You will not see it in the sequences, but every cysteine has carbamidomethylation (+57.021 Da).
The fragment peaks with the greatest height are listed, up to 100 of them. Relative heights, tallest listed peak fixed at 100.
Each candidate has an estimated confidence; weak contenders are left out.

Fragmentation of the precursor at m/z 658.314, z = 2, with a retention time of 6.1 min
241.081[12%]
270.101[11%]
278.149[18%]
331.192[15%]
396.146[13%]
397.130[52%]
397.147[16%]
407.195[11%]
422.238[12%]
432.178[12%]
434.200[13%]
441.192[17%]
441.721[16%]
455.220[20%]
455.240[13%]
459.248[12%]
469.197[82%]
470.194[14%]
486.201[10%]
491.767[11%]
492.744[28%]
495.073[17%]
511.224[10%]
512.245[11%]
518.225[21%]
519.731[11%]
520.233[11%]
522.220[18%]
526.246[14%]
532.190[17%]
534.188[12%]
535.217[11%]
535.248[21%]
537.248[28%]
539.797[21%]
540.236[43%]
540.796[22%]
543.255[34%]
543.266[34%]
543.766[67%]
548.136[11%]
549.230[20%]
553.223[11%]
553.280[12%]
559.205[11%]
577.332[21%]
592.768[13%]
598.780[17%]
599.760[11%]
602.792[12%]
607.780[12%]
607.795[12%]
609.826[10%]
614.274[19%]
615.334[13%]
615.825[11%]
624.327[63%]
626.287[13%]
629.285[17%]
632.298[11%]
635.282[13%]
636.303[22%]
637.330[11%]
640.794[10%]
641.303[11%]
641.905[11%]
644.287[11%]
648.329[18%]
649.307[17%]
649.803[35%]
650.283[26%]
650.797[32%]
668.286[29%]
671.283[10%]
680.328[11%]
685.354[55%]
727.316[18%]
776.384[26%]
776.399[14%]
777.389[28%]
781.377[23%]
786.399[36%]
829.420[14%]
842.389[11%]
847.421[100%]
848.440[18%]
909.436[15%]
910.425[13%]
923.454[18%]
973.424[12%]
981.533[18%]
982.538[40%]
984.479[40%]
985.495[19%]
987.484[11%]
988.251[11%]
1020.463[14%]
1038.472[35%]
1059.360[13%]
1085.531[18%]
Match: TETHAQLQEMK (99%)
Monoisotopic mass: 1314.6238 Da
Bonds covered: 9 of 10
Observed mass: 1314.613 Da
Order not shown by the fragments: M10-K11
Assigned peaks: 847.421 = y7+, 469.197 = b4+, 540.236 = b5+, 984.479 = y8+, 649.803 = p-NH3++, 1038.472 = b9+, 543.266 = y9++, 668.286 = b6+, 492.744 = y8++, 650.283 = b6-H2O+, 781.377 = b7+, 535.248 = y4+, 518.225 = y4-NH3+, 455.220 = b8++, 1085.531 = y9+, 278.149 = y2+, 522.220 = b5-H2O+, 648.329 = y5+, 598.780 = y10-H2O++, 649.307 = p-H2O++, 909.436 = b8+, 1020.463 = b9-H2O+, 829.420 = y7-H2O+, 776.399 = y6+, 607.795 = y10++, 407.195 = y3+, 520.233 = b9++ 13C, 519.731 = b9++, 511.224 = b9-NH3++

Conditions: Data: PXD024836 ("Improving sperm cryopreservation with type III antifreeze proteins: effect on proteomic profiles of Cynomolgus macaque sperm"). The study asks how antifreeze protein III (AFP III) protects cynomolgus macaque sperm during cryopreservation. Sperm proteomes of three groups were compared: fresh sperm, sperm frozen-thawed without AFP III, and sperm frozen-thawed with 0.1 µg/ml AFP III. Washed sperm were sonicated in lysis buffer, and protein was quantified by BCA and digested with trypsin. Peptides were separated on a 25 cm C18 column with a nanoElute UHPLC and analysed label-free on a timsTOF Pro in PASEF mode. Sample details: organism: Macaca fascicularis; material: sperm. Digestion protease: trypsin. What were the spectra measured on? timsTOF Pro.